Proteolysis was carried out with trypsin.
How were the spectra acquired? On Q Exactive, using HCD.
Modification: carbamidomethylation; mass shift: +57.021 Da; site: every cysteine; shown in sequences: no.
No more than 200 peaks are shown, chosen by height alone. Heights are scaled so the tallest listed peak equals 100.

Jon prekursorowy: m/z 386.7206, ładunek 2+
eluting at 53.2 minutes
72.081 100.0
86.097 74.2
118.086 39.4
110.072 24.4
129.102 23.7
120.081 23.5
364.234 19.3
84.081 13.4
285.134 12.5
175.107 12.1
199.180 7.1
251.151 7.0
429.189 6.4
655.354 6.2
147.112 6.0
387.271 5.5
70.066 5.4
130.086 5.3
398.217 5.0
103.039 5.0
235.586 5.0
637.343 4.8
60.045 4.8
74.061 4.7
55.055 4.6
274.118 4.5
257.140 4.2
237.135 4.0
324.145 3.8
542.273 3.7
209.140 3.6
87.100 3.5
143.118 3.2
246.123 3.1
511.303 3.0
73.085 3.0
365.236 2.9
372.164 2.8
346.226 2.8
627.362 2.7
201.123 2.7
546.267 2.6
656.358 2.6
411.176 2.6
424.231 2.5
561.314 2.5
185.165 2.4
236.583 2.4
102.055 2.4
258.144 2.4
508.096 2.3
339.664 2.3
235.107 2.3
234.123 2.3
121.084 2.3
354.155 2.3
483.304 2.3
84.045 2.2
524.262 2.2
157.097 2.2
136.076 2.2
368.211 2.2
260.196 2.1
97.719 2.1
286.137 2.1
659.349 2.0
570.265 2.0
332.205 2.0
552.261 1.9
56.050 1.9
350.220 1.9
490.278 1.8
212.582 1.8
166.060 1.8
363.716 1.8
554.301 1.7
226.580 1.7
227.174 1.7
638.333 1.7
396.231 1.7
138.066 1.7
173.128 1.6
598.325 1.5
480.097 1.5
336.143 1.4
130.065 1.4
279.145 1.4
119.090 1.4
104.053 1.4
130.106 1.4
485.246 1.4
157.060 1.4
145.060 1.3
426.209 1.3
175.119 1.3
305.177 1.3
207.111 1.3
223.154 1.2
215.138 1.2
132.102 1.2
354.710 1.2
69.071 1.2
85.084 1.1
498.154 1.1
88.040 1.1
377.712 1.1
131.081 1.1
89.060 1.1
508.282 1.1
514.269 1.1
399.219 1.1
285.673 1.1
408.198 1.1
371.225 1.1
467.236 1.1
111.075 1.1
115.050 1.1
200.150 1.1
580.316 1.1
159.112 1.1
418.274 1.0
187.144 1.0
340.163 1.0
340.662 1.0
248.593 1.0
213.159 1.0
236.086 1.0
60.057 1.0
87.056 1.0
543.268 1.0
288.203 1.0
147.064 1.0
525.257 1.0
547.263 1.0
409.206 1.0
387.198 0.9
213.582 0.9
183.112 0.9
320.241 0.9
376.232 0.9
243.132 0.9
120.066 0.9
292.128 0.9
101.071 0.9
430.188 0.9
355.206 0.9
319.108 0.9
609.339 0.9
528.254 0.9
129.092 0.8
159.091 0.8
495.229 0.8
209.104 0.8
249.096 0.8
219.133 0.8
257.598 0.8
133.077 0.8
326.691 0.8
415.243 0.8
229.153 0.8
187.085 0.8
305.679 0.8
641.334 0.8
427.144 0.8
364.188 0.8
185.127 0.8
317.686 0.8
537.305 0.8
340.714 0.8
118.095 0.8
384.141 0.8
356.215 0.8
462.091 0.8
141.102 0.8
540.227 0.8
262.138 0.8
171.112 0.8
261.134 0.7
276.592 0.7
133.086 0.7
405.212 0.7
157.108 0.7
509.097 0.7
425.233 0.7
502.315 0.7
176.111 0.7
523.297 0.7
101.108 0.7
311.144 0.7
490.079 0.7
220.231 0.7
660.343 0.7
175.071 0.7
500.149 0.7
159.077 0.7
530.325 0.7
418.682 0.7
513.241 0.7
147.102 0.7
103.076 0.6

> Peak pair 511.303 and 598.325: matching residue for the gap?
It works out to 87.022, which fits serine (S) (residue mass 87.032).

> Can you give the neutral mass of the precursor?
Multiplying (m/z − 1.00728) by 2 gives a neutral mass of 771.427 Da.

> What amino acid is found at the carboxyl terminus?
Valine [V].

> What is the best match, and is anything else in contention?
LIHFSGV
P(correct): 0.95

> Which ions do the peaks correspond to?
imm(S) at 60.05, imm(V) at 72.08, imm(V) iso1 at 73.09, imm(L/I) at 86.10, imm(L/I) iso1 at 87.10, imm(H) at 110.07, imm(H) iso1 at 111.08, y(1) at 118.09, y(1) iso1 at 119.09, imm(F) at 120.08, imm(F) iso1 at 121.08, int(SG) at 145.06, y(2)-H2O at 157.10, y(2) at 175.11, y(2) iso1 at 176.11, a(2) at 199.18, int(FS-CO) at 207.11, int(IH-CO) at 223.15, b(2) at 227.17, int(FS) at 235.11, int(IH) at 251.15, int(HF-CO) at 257.14, y(3) at 262.14, int(FSG-H2O) at 274.12, int(HF) at 285.13, int(HF) iso1 at 286.14, int(FSG) at 292.13, b(3)-H2O at 346.23, int(HFS-H2O) at 354.16, b(3) at 364.23, b(3) iso1 at 365.24, int(HFS) at 372.16, parent-H2O++ at 377.71, int(IHF) at 398.22, int(IHF) iso1 at 399.22, int(HFSG) at 429.19, int(HFSG) iso1 at 430.19, a(4) at 483.30, int(IHFS) at 485.25, b(4) at 511.30, y(5)-H2O at 528.25, y(5) at 546.27, b(5)-H2O at 580.32, b(5) at 598.33, a(6) at 627.36, b(6)-H2O at 637.34, y(6)-H2O at 641.33, b(6) at 655.35, b(6) iso1 at 656.36, y(6) at 659.35

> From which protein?
T-complex protein 1 subunit beta (CCT2, P78371), residues 359 to 365.